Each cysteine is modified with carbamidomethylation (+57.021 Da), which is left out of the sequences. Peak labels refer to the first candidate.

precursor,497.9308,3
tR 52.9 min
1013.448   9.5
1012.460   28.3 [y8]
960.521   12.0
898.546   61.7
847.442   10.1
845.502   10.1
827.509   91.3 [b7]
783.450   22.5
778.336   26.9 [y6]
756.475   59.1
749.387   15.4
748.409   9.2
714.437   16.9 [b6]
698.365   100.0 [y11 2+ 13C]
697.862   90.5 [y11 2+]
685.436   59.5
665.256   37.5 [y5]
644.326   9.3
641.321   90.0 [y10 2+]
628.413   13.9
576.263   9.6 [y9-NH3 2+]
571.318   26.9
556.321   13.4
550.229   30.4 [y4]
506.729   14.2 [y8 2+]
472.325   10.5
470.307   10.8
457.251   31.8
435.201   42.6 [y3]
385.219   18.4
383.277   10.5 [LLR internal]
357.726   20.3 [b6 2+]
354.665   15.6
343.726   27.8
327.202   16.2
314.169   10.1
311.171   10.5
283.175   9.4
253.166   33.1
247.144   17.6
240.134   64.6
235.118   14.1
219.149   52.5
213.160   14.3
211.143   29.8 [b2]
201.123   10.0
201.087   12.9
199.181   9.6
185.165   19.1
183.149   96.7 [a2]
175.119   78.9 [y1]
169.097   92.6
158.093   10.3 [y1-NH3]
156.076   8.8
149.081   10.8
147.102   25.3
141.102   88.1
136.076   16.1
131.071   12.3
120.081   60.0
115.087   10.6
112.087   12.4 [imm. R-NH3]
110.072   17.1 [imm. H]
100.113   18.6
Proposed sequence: PLLRPHLDDMER
Estimated confidence: 99%
Elemental formula: C64H106N20O19S
Theoretical neutral mass: 1490.7664 Da
Mass error: +2.8 ppm
Backbone bonds with an ion: 8 of 11
Protein match: Dynein gamma chain, flagellar outer arm (ODA2, Q39575)
Taxon: Chlamydomonas reinhardtii
Neutral mass: 1490.771 Da
Residues whose order the peaks leave open: L3-R4, P5-H6, M10-E11

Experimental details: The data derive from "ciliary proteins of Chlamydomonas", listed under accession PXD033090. The material is from Chlamydomonas reinhardtii. The peptides result from digestion with trypsin. Note that the data were acquired on Q Exactive HF with HCD fragmentation.